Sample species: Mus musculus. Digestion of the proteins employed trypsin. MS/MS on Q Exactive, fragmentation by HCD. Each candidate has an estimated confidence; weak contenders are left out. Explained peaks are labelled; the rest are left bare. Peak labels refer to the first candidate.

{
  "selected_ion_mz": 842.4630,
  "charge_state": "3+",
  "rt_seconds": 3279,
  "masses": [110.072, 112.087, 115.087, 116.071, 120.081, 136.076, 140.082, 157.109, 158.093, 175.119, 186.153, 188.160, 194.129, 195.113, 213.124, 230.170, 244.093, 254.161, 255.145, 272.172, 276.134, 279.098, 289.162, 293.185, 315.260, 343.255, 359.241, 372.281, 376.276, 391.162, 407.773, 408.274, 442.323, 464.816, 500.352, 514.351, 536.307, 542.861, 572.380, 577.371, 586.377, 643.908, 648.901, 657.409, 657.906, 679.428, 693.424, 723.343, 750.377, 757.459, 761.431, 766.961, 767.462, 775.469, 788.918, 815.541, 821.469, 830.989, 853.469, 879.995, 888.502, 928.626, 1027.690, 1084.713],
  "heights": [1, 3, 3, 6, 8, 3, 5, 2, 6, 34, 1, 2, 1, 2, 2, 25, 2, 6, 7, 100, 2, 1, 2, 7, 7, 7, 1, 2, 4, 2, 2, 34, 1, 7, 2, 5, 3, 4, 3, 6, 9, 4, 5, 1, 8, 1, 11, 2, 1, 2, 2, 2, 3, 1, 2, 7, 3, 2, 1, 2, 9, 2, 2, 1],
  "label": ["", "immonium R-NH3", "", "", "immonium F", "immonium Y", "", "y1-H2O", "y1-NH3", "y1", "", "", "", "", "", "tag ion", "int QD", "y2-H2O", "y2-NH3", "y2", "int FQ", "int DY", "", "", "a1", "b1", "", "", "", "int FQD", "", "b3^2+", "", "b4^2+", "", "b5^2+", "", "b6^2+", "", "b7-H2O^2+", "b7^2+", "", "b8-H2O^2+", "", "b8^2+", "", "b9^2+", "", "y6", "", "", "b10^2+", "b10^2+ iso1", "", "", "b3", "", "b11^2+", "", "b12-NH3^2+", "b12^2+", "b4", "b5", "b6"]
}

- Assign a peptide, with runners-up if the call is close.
  (tmt)-LK(tmt)DIVGSE(me)AFQDYVTDPR (90%)

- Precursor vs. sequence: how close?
  Theoretical m/z 842.4599; mass error +3.7 ppm.